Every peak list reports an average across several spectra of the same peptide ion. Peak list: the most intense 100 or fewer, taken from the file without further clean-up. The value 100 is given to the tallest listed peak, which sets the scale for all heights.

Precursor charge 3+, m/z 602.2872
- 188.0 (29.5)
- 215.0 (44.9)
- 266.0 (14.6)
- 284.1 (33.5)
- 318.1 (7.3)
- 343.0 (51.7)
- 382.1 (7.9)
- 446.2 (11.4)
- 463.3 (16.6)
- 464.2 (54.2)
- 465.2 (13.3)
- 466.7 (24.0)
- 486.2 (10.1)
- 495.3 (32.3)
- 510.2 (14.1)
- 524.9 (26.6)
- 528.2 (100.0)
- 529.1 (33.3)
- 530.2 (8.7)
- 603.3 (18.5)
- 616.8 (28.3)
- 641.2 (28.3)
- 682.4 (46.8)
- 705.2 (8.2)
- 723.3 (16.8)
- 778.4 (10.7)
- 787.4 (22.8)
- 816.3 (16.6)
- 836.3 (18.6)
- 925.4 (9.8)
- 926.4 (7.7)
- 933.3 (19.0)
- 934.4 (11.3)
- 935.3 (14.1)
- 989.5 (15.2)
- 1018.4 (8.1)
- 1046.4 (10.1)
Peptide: DVQVMNEGPGHIPM[Oxidation]HK (confidence 99%)
Formula: C76H121N23O24S2
Matched intensity: 63%
Fragment assignments: 215.0 = b2; 266.0 = y2-H2O; 284.1 = y2; 343.0 = b3; 466.7 = y8²⁺; 495.3 = y9²⁺; 510.2 = y4-H2O; 528.2 = y4; 529.1 = y4 isotope; 616.8 = y11²⁺; 641.2 = y5; 682.4 = y12²⁺; 723.3 = y13-NH3²⁺ or y13-H2O²⁺; 778.4 = y6; 816.3 = b7; 836.3 = y15-H2O²⁺; 989.5 = y9

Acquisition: In terms of species, the sample is from Zea mays. Peptide fragmentation: HCD. Expect fragment mass errors of up to 0.5 m/z.